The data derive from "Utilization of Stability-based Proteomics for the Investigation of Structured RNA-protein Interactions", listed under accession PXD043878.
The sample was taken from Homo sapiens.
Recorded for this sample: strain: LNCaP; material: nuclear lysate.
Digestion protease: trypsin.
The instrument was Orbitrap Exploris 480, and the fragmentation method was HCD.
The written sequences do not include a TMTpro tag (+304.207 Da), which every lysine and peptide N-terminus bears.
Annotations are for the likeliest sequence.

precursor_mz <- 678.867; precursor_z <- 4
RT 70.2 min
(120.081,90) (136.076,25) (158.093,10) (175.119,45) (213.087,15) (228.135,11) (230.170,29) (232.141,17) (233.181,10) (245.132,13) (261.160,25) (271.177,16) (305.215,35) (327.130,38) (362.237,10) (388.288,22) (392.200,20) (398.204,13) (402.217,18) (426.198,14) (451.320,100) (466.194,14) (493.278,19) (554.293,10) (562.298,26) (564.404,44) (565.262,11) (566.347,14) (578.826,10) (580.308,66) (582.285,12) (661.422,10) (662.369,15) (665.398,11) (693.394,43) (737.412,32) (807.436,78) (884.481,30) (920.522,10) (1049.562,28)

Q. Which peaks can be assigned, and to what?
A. {"451.320": "y1 +K", "566.347": "y2 +D", "737.412": "y4 +GN", "884.481": "y5 +F", "362.237": "b1 +G", "493.278": "b2 +M", "580.308": "b3 +S", "693.394": "b4 +L", "807.436": "b5 +N", "920.522": "b6 +L", "1049.562": "b7 +E", "562.298": "b3-H2O", "665.398": "a4", "213.087": "internal PD", "228.135": "internal LN", "327.130": "internal PDN", "426.198": "internal PDNV", "582.285": "internal PDNVGV", "120.081": "imm(F)", "305.215": "tag ion"}

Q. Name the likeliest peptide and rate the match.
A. GMSLNLEPDNVGVVVFGNDK
Assignment confidence: 99%
Close rivals: nothing close

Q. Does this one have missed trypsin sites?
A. It has none.

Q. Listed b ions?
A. b1, b2, b3, b4, b5, b6 and b7.

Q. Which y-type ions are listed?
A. y1, y2, y4 and y5.